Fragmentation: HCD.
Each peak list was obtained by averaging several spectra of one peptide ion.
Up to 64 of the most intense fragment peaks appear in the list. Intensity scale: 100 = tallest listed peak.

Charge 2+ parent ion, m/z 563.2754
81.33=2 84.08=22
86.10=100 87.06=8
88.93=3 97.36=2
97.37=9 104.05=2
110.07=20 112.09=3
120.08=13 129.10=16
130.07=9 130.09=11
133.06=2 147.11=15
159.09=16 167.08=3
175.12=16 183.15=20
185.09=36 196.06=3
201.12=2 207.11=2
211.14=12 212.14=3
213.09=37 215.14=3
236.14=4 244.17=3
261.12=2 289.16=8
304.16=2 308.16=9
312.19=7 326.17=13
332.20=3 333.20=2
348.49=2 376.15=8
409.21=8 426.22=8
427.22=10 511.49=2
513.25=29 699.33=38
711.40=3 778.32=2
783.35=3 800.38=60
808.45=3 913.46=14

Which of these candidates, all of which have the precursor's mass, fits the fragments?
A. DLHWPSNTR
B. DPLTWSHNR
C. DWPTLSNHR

B (DPLTWSHNR). The b and y ions that match come to 1 for A, 10 for B and 3 for C.

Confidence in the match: firm, 99%
Explained peaks:
mz,ion
175.12,y1+
289.16,y2+
426.22,y3+
513.25,y4+
699.33,y5+
800.38,y6+
913.46,y7+
213.09,b2+
326.17,b3+
427.22,b4+
783.35,y6-NH3+
308.16,b3-H2O+
409.21,b4-H2O+
185.09,a2+
183.15,int(PL-CO)
211.14,int(PL)
215.14,int(LT)
312.19,int(PLT)
86.10,immonium L/I
87.06,immonium N
110.07,immonium H
112.09,immonium R-NH3
159.09,immonium W